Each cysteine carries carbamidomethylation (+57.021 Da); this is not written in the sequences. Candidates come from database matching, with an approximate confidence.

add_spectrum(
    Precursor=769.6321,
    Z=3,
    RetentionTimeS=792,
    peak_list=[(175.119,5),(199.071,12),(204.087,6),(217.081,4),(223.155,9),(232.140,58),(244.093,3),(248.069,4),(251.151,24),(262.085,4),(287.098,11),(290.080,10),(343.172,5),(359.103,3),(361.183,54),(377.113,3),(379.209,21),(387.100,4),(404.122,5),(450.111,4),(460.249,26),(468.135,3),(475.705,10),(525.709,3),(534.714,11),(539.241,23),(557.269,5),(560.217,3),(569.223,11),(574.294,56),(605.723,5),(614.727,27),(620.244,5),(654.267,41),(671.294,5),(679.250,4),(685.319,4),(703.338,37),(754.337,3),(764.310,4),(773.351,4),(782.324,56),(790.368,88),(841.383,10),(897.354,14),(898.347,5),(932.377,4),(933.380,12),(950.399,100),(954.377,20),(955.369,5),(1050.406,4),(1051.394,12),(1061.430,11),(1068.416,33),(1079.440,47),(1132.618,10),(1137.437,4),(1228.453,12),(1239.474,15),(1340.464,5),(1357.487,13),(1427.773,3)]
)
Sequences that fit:
1) HLQCDQN[Deamidated]GNCECSENVEGR, probability 99%
PTMs: deamidation on N7 | Elemental formula: C86H135N31O38S3 | Explained intensity: 92% | Cleavages seen: 17 of 18 | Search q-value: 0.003 | Protein: Laminin EGF-like domain-containing protein (NEZAVI_LOCUS1048, A0A9P0GXG3) | Position in protein: 249-267 | Order taken from the database: H1-L2
Labelled peaks:
y1+ 175.12
y2+ 232.14
y3+ 361.18
y4+ 460.25
y5+ 574.29
y6+ 703.34
y7+ 790.37
y8+ 950.40
y8++ 475.71
y9+ 1079.44
y10+ 1239.47
y10++ 620.24
b2+ 251.15
b3+ 379.21
b4+ 539.24
b5+ 654.27
b6+ 782.32
b7+ 897.35
b8+ 954.38
b9+ 1068.42
b9++ 534.71
b10+ 1228.45
b10++ 614.73
b11+ 1357.49
b11++ 679.25
y3-H2O+ 343.17
y5-NH3+ 557.27
y8-NH3+ 933.38
y9-H2O+ 1061.43
b6-H2O+ 764.31
b9-H2O+ 1050.41
b9-NH3+ 1051.39
b9-H2O++ 525.71
b10-H2O++ 605.72
b11-NH3+ 1340.46
a2+ 223.16
internal SE-H2O 199.07
internal SE 217.08
internal DQ 244.09
internal CS 248.07
internal CE-CO 262.09
internal N[Deamidated]GN 287.10
internal CE 290.08
internal ECS-H2O 359.10
internal ECS 377.11
internal QCD 404.12
internal CEC 450.11

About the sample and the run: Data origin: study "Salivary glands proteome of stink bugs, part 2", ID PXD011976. The biological material was derived from Nezara viridula. Conditions of this sample: material: salivary glands; sex and stage: mature female; extract: soluble protein extract, trypsin digest. Protein cleavage by trypsin. Measured on Q Exactive Plus.